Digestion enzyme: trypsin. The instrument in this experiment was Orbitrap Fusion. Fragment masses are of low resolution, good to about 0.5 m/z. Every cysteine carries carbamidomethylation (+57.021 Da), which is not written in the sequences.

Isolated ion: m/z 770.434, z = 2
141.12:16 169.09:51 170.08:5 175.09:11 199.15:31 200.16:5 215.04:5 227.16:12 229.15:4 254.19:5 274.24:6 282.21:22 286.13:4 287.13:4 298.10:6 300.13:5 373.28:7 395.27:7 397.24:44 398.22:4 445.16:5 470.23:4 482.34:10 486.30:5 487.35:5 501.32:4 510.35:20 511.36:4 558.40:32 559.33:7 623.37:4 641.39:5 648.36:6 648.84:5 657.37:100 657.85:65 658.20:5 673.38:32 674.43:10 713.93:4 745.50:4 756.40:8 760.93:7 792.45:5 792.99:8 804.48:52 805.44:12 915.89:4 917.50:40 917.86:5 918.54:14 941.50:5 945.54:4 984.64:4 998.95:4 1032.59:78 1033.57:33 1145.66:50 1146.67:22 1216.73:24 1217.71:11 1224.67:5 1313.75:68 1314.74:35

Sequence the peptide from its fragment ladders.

The precursor appears at m/z 770.434 with charge 2+; its neutral mass is 1538.853 Da.

Stepping through the y ions from the C-terminus, beginning from water plus a proton (19.018):
y1 175.09: +156.07 = R
y2 274.24: +99.15 = V
y3 373.28: +99.04 = V
y4 501.32: +128.04 = K/Q
y5 558.40: +57.08 = G
y6 673.38: +114.98 = D
y7 804.48: +131.10 = M
y8 917.50: +113.02 = L/I
y9 1032.59: +115.09 = D
y10 1145.66: +113.07 = L/I
y11 1216.73: +71.07 = A
y12 1313.75: +97.02 = P
Step from the final y ion to the whole peptide (MH+): 226.11 = a gap, perhaps E + P, or L/I + L/I

b ladder, starting at 1.007 for a proton, read from the N-terminus:
b2 227.16: +226.15 = a gap, perhaps E + P, or L/I + L/I
b4 395.27: +168.11 = a gap, perhaps A + P
b6 623.37: +228.10 = a gap, perhaps D + L/I, or E + V, or M + P, or N + N

That gives [226.15]PALDLMDG(K/Q)VVR; these steps do not settle the rest. L = Leu or Ile.

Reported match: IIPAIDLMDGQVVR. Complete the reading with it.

226.15: II, 226.168 by calculation
The peptide's calculated mass is 1538.849 Da.

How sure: high, 99%
Fragment ions: 657.37 is y12++, 1032.59 is y9+, 1313.75 is y12+, 804.48 is y7+, 1145.66 is y10+, 917.50 is y8+, 1314.74 is y12+ iso1, 1033.57 is y9+ iso1, 673.38 is y6+, 558.40 is y5+, 199.15 is a2+, 1216.73 is y11+, 1146.67 is y10+ iso1, 805.44 is y7+ iso1, 227.16 is b2+, 1217.71 is y11+ iso1, 175.09 is y1+, 674.43 is y6+ iso1, 559.33 is y5+ iso1, 373.28 is y3+, 395.27 is b4+, 274.24 is y2+, 713.93 is y13++, 501.32 is y4+, 623.37 is b6+